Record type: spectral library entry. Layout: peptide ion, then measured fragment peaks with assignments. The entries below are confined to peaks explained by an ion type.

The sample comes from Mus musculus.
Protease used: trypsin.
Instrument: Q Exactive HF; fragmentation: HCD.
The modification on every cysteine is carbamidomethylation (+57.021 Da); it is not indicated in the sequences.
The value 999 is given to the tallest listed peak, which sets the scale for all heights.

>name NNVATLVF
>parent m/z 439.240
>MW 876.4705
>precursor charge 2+
[120.080] 999 "imm F"
[166.086] 943 "y1"
[212.066] 34 "b2-NH3"
[229.092] 263 "b2"
[265.153] 66 "y2"
[311.135] 36 "b3-NH3"
[328.160] 268 "b3"
[385.244] 22 "VATL internal"
[399.198] 54 "b4"
[482.234] 130 "b5-H2O"
[483.222] 29 "b5-NH3"
[500.243] 71 "b5"
[595.316] 74 "b6-H2O"
[596.303] 60 "b6-NH3"
[613.328] 41 "b6"
Certainty: 0.99

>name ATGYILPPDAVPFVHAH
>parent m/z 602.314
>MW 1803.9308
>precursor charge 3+
[120.080] 448 "imm F"
[136.075] 838 "imm Y"
[145.097] 359 "a2"
[155.081] 162 "b2-H2O"
[156.076] 625 "y1"
[173.091] 324 "b2"
[209.102] 198 "y2-H2O"
[212.102] 322 "b3-H2O"
[227.113] 294 "y2"
[230.112] 90 "b3"
[284.122] 159 "PDA internal"
[310.138] 289 "PPD internal"
[322.138] 115 "TGY internal"
[334.175] 225 "GYI internal"
[354.183] 385 "y6++"
[364.171] 269 "y3"
[365.180] 296 "a4"
[381.175] 397 "PPDA internal"
[383.191] 82 "PDAV internal"
[393.176] 150 "b4"
[463.239] 190 "y4"
[478.264] 102 "a5"
[480.244] 352 "PPDAV internal"
[506.259] 143 "b5"
[545.275] 105 "y10++"
[552.291] 318 "PFVHA internal"
[593.802] 797 "y11++"
[610.311] 197 "y5"
[619.345] 98 "b6"
[707.360] 999 "y6"
[806.430] 63 "y7"
[877.463] 64 "y8"
[992.493] 68 "y9"
[999.511] 149 "b10"
[1089.543] 225 "y10"
[1186.596] 154 "y11"
Certainty: 0.99

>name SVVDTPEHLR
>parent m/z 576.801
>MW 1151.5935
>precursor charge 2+
[158.092] 101 "y1-NH3"
[159.112] 999 "a2"
[175.118] 789 "y1"
[187.107] 586 "b2"
[286.175] 40 "b3"
[288.201] 68 "y2"
[316.148] 48 "VDT internal"
[326.181] 100 "y5++"
[367.699] 45 "y6-H2O++"
[376.704] 102 "y6++"
[425.213] 36 "y7-H2O++"
[425.261] 77 "y3"
[474.747] 46 "y8-H2O++"
[483.751] 60 "y8++"
[651.355] 439 "y5"
[752.402] 339 "y6"
[849.421] 45 "y7-H2O"
[850.406] 58 "y7-NH3"
[867.428] 460 "y7"
[948.489] 39 "y8-H2O"
[966.496] 361 "y8"
Certainty: 0.99

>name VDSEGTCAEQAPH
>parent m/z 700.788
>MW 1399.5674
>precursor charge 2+
[156.076] 479 "y1"
[187.107] 279 "a2"
[215.101] 548 "b2"
[235.118] 300 "y2-H2O"
[253.128] 999 "y2"
[274.102] 101 "SEG internal"
[284.122] 186 "b3-H2O"
[302.134] 227 "b3"
[324.165] 272 "y3"
[329.144] 56 "AEQ internal"
[361.117] 54 "CAE internal"
[406.670] 72 "y7++"
[413.166] 207 "b4-H2O"
[431.175] 61 "b4"
[434.213] 60 "y4-H2O"
[435.198] 87 "y4-NH3"
[452.224] 145 "y4"
[476.697] 116 "y9-H2O++"
[563.258] 73 "y5-H2O"
[571.239] 63 "b6-H2O"
[581.265] 213 "y5"
[584.735] 62 "y11-H2O++"
[652.301] 265 "y6"
[812.333] 364 "y7"
[913.380] 170 "y8"
[952.388] 93 "y9-H2O"
[970.400] 478 "y9"
[1099.443] 94 "y10"
[1186.477] 95 "y11"
[1301.501] 63 "y12"
Certainty: 0.99

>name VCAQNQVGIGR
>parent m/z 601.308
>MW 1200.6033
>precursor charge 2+
[133.043] 93 "imm C(cam)"
[158.092] 29 "y1-NH3"
[175.118] 174 "y1"
[200.102] 59 "AQ internal"
[204.079] 88 "CA-CO internal"
[215.113] 32 "y2-NH3"
[232.074] 93 "CA internal"
[232.110] 167 "a2"
[232.139] 325 "y2"
[243.107] 42 "QN internal"
[260.105] 442 "b2"
[331.142] 111 "b3"
[345.223] 55 "y3"
[360.132] 97 "CAQ internal"
[402.244] 444 "y4"
[459.199] 24 "b4"
[474.174] 27 "CAQN internal"
[501.312] 263 "y5"
[543.258] 69 "y10-NH3++"
[551.773] 44 "y10++"
[556.216] 24 "b5-NH3"
[573.243] 36 "b5"
[612.343] 32 "y6-NH3"
[629.371] 163 "y6"
[684.274] 50 "b6-NH3"
[701.299] 37 "b6"
[726.388] 54 "y7-NH3"
[743.414] 462 "y7"
[854.448] 115 "y8-NH3"
[871.473] 368 "y8"
[925.483] 91 "y9-NH3"
[942.508] 999 "y9"
[1085.511] 22 "y10-NH3"
[1102.537] 116 "y10"
Certainty: 0.99